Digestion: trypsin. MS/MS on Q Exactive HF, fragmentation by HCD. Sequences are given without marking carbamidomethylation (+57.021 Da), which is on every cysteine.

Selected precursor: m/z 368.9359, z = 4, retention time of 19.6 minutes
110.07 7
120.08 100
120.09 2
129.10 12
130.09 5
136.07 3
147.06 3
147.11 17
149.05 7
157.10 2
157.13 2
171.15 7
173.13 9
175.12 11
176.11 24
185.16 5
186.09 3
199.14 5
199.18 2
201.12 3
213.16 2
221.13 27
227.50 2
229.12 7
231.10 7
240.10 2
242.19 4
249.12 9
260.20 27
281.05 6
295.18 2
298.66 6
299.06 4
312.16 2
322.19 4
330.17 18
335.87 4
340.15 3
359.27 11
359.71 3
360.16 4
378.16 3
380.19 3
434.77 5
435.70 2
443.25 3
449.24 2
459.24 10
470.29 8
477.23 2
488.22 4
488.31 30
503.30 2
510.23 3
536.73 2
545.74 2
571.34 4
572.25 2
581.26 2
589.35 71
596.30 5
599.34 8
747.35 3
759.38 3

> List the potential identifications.
VVIADSEYHHFR
Confidence: confident, 99%

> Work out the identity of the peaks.
120.08	imm. F
175.12	y1
459.24	y3
110.07	imm. H
171.15	a2
298.66	y4(2+)
199.14	b2
596.30	y4
488.22	y7(2+)
322.19	y2
759.38	y5
136.07	imm. Y
380.19	y5(2+)
581.26	y9(2+)
545.74	y8(2+)
536.73	y8-H2O(2+)
572.25	y9-H2O(2+)
435.70	y6-H2O(2+)

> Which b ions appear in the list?
b2.

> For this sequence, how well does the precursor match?
Computed m/z 368.9375, giving -4.3 ppm error.

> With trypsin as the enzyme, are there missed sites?
None.

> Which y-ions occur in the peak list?
y1, y2, y3, y4, y5, y7, y8 and y9.